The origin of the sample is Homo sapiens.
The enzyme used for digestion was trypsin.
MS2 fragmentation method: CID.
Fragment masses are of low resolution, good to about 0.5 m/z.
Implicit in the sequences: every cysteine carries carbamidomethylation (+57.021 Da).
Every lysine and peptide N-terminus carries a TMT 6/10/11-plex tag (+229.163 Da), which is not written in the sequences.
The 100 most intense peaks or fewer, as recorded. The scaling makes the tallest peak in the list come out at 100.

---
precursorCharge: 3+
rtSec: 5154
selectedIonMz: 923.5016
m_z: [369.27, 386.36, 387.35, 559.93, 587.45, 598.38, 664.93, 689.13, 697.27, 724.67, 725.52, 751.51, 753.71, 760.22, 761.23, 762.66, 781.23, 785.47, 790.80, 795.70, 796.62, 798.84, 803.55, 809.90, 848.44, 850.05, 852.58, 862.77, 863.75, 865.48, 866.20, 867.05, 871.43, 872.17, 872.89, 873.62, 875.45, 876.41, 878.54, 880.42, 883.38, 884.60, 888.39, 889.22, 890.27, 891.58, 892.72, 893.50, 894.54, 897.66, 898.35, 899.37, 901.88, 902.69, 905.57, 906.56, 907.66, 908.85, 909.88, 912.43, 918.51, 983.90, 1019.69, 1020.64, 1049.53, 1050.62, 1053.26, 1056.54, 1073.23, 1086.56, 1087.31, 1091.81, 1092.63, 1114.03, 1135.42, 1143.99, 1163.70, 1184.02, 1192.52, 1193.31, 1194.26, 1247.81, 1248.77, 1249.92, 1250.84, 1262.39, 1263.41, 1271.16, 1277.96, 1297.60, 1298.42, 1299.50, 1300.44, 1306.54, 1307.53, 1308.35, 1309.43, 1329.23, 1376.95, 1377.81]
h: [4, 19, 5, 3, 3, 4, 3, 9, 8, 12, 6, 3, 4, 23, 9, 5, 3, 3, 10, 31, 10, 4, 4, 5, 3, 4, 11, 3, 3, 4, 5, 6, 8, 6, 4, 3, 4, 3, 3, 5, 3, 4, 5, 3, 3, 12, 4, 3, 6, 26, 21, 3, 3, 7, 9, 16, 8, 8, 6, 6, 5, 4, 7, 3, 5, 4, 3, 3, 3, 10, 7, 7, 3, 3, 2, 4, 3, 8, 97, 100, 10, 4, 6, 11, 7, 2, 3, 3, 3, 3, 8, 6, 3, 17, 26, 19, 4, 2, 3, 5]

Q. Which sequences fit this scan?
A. KSESEVEEAAAIIAQRPDNPR (prob. 0.99)

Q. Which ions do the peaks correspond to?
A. 386.36 -> y3; 387.35 -> y3 13C; 587.45 -> b1; 598.38 -> y5; 689.13 -> b8^2; 724.67 -> b9^2 or b16^3; 760.22 -> b10^2; 795.70 -> b11^2; 803.55 -> b3; 1019.69 -> b5; 1020.64 -> b5 13C; 1086.56 -> b16^2; 1192.52 -> b18^2; 1247.81 -> b7

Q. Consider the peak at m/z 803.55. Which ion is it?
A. mz=803.55; ion=b3; description=the first 3 residues (KSE), charge 1+

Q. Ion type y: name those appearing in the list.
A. y3 and y5.

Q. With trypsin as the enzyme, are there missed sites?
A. The enzyme failed to cut after K1, giving a count of 1.

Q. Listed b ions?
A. b1, b3, b5, b7, b8, b10, b11, b16 and b18.